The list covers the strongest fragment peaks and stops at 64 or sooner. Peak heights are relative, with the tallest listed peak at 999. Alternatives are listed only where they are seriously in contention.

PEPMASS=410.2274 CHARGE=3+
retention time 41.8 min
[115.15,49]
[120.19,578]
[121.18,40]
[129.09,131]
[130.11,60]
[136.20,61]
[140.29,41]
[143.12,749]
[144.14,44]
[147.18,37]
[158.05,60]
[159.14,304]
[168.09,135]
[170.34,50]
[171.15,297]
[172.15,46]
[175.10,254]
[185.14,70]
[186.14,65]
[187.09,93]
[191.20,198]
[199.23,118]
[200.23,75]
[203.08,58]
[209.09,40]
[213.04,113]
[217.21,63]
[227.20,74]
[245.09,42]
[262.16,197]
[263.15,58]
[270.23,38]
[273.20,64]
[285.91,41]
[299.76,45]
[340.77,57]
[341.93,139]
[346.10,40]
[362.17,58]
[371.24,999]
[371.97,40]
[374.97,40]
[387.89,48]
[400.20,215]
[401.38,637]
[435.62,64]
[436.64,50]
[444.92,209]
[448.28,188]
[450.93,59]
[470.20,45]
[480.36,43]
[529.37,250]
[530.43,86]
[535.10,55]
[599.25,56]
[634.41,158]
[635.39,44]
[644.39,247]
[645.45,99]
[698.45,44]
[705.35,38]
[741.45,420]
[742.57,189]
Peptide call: GIVAFPDEPKR
Confidence: 0.99
Modified residues: none; Elemental formula: C56H89N15O16; Calculated mass: 1227.6612 Da; Precursor mass error: -0.7 ppm; Intensity explained: 53%; Cleavages seen: 8 of 10; Measured neutral mass: 1227.660 Da; Order not shown by the fragments: G1-I2, P9-K10
What each peak is: 175.10 = y1, 400.20 = y3, 529.37 = y4, 644.39 = y5, 741.45 = y6, 371.24 = y6 2+, 444.92 = y7 2+, 480.36 = y8 2+, 171.15 = b2, 270.23 = b3, 341.93 = b7-H2O 2+, 143.12 = a2, 120.19 = immonium F, 530.43 = y4 isotope, 645.45 = y5 isotope, 742.57 = y6 isotope

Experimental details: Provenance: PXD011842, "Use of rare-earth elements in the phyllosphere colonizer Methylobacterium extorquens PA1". Species sampled: Methylorubrum extorquens PA1. Digestion: trypsin. Setup: Orbitrap Fusion, HCD. Fragment m/z values are accurate only to about 0.5.